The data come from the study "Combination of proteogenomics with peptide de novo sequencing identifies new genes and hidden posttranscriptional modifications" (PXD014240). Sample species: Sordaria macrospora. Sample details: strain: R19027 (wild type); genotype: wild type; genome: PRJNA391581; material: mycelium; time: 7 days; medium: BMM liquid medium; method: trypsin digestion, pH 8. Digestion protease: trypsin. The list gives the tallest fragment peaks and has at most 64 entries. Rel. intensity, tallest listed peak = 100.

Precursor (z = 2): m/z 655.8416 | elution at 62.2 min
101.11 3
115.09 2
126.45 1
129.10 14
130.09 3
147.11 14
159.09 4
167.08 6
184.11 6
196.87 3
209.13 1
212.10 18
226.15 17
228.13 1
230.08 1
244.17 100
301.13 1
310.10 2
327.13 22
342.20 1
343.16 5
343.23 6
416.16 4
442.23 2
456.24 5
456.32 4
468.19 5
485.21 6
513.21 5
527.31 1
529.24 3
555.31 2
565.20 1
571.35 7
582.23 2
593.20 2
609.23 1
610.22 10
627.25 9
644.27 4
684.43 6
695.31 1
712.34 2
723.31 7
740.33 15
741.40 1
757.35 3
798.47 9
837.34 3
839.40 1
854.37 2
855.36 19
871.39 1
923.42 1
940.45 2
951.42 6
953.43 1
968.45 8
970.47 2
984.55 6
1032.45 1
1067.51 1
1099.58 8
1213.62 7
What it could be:
1) PNDWNIDLVPK: 99%
Mods: none
Formula: C60H91N15O18
Mass error: +1.5 ppm
Backbone bonds with an ion: 10 of 10
Protein match: Rab GDP dissociation inhibitor (SMACR_01701, A0A8S9A132)
Residues: 75-85
Measured neutral mass: 1309.669 Da
Order not shown by the fragments: none
Explained peaks:
101.11 → imm K
129.10 → y(1)-H2O
130.09 → y(1)-NH3
147.11 → y(1)
159.09 → imm W
184.11 → a(2)
212.10 → b(2)
226.15 → y(2)-H2O
228.13 → NI internal
230.08 → ND internal
244.17 → y(2)
301.13 → WN internal
310.10 → b(3)-NH3
327.13 → b(3)
342.20 → IDL internal
343.16 → NID internal
343.23 → y(3)
416.16 → NDW internal
456.24 → NIDL internal
456.32 → y(4)
485.21 → a(4)
513.21 → b(4)
529.24 → DWNI internal
571.35 → y(5)
610.22 → b(5)-NH3
627.25 → b(5)
684.43 → y(6)
712.34 → a(6)
723.31 → b(6)-NH3
740.33 → b(6)
798.47 → y(7)
855.36 → b(7)
940.45 → a(8)
951.42 → b(8)-NH3
968.45 → b(8)
984.55 → y(8)
1067.51 → b(9)
1099.58 → y(9)
1213.62 → y(10)